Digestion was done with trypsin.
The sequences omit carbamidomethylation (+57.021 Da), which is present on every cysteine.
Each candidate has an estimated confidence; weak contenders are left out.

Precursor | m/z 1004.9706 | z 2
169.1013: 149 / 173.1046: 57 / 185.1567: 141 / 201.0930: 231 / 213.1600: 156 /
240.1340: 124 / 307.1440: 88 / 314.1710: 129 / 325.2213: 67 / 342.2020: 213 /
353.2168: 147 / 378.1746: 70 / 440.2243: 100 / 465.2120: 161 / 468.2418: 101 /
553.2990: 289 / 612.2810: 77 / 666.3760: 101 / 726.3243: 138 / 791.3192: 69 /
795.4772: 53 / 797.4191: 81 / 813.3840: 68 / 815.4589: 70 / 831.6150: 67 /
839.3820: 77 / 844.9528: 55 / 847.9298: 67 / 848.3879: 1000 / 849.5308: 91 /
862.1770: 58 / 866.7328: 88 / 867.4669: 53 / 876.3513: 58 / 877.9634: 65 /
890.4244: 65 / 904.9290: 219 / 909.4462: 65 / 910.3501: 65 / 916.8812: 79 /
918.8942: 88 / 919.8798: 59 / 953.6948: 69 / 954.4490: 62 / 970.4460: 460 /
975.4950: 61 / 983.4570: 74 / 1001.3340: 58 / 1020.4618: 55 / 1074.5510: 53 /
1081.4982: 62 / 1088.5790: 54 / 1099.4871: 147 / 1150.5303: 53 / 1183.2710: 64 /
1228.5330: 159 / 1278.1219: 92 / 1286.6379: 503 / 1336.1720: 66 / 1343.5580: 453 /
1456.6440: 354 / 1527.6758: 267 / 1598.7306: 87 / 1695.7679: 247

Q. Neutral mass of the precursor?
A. Mass (neutral) 2007.927 Da, computed as (m/z − 1.00728) × 2.

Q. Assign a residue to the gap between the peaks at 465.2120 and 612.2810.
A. For a gap of 147.0690, the match is phenylalanine (F), with residue mass 147.0684.

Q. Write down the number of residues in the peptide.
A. Length: 18 residues.

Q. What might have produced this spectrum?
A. AELPAALDEEPNFFSACK
Estimated confidence: 98%

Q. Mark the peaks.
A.
848.3879,y15²⁺
970.4460,y8
1343.5580,y11
1456.6440,y12
553.2990,b6
1527.6758,y13
1695.7679,y15
904.9290,y16²⁺
465.2120,y4
1228.5330,y10
1099.4871,y9
353.2168,int. LPAA
314.1710,b3
240.1340,int. PAA
468.2418,int. PAALD
666.3760,b7
307.1440,y2
612.2810,y5
839.3820,y15-H2O²⁺

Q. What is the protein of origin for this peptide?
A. Uncharacterized protein (TGME49_222240, S8FB73), residues 426 to 443.

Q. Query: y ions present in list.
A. y2, y4, y5, y8, y9, y10, y11, y12, y13, y15 and y16.

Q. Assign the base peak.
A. The ion at m/z 848.3879 is y15²⁺, corresponding to the last 15 residues (PAALDEEPNFFSACK), charge 2+.

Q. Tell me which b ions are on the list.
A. b3, b6 and b7.